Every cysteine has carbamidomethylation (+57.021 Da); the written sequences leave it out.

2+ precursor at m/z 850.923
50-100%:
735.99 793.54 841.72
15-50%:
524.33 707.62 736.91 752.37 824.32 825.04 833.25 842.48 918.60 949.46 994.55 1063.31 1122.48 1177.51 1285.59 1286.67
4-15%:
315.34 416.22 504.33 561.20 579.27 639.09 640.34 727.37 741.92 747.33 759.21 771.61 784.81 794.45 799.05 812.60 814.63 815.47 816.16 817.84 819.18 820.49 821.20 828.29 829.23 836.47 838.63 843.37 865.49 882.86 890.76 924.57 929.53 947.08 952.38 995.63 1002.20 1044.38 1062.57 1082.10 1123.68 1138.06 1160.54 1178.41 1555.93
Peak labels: y4 = 524.33, y5 = 639.09, y6 = 752.37, y7 = 865.49, y8 = 994.55, y9 = 1122.48, y10 = 1285.59, y11^2+ = 707.62, y12^2+ = 735.99, y13^2+ = 793.54, b4 = 416.22, b5 = 579.27, b7 = 836.47, b8 = 949.46, b9 = 1062.57, b10 = 1177.51, b5-H2O = 561.20, b7-NH3 = 819.18, b9-H2O = 1044.38, b10-NH3 = 1160.54, precursor-H2O^2+ = 841.72, y8 iso1 = 995.63, b10 iso1 = 1178.41, y10 iso1 = 1286.67
Candidate sequences:
  DN[Deamidated]GKYQEILDTYIK | 0.98
Intensity explained: 57%; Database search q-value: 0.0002; Taxon: Eubacterium limosum; Residues the ladder does not order: T11-K14

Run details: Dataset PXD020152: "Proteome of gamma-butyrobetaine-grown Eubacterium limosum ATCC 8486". Organism(s): Eubacterium limosum. Conditions of this sample: strain: ATCC 8486; genome: CP019962.1; material: cells; treatment: gamma-butyrobetaine as growth substrate; dose: 50 mM; medium: defined anaerobic low salt medium. Enzymatic digestion was performed using trypsin. Acquisition instrument: Orbitrap Fusion. MS2 resolution: low (0.5 m/z tolerance).